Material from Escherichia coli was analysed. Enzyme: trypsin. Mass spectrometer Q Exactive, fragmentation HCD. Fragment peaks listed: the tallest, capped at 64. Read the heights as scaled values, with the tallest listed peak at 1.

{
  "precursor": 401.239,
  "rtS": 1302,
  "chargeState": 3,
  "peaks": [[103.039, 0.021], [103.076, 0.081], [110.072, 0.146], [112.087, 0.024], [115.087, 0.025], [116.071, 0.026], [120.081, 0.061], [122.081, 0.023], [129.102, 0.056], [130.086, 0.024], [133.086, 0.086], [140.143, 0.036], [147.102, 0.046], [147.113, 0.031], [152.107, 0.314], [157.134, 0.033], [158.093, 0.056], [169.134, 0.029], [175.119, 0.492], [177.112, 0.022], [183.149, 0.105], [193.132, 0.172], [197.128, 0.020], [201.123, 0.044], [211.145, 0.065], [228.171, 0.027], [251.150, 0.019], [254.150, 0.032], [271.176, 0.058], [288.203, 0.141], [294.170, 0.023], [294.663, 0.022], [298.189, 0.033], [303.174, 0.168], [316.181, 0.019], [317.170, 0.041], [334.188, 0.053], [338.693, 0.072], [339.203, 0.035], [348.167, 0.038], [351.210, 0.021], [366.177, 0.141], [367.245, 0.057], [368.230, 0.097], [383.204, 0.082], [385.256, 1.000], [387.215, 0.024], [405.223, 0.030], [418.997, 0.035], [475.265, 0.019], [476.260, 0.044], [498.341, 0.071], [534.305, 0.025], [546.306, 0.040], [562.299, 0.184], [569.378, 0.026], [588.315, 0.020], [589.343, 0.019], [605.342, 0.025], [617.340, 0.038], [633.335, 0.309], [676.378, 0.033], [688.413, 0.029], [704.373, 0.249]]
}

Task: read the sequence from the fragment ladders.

The 3+ precursor ion, m/z 401.239, has neutral mass 1200.695 Da.

y ions, from the C-terminus, starting at water plus a proton (19.018):
y1 175.119: +156.101 = R
y2 288.203: +113.084 = L/I
y3 385.256: +97.053 = P
y4 498.341: +113.085 = L/I
y5 569.378: +71.037 = A
How far from the last y ion to MH+? 632.32 = residues not identified by this step

b fragments, read from the N-terminus, starting with one proton (1.007):
b? 366.177: +365.170 = residues not identified by this step
b? 562.299: +196.122 = maybe P + V; order not shown
b? 633.335: +71.036 = A
b? 704.373: +71.038 = A

Putting the steps together: [365.170 Da][196.122 Da]AALPLR. This is not a full sequence. Read L as L or I.

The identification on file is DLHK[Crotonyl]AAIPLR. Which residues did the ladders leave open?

365.170 = DLH (calculated 365.170)
196.122 = K[Crotonyl] (calculated 196.121)
Calculated mass 1200.698 Da; observed 1200.695 Da.

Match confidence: confident, 99%
Explained peaks:
175.119	y1
288.203	y2
385.256	y3
193.132	y3^2+
498.341	y4
569.378	y5
366.177	b3
562.299	b4
633.335	b5
317.170	b5^2+
704.373	b6
158.093	y1-17
271.176	y2-17
367.245	y3-18
368.230	y3-17
348.167	b3-18
201.123	a2
534.305	a4
605.342	a5
676.378	a6
183.149	int(IP-28)
211.145	int(IP)
251.150	int(LH)
334.188	int(HK[Crotonyl])
339.203	int(K[Crotonyl]AA)
405.223	int(HK[Crotonyl]A)
476.260	int(HK[Crotonyl]AA)
110.072	Imm-H
112.087	Imm-R-17